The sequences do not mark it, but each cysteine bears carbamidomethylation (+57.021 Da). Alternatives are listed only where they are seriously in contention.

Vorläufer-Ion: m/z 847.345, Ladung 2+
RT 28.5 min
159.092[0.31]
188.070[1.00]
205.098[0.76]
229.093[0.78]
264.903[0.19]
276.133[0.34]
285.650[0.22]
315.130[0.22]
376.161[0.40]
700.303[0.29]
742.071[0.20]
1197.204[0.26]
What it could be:
- NNFQNVDDNNNEAW	90%
PTMs: none
Monoisotopic mass: 1692.6764 Da
Bond coverage: 4 of 13
Neutral mass: 1692.675 Da
Order not fixed by the main ion series: Q4-E12
Peak identities: 159.09 [immonium W], 205.10 [y1], 229.09 [b2], 276.13 [y2], 315.13 [internal-NEA], 376.16 [b3], 700.30 [b6-NH3]

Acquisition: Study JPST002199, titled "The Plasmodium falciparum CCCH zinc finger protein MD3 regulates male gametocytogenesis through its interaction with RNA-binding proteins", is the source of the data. Conditions of this sample: organism: Plasmodium falciparum. The protease used was trypsin. Fragmentation: HCD.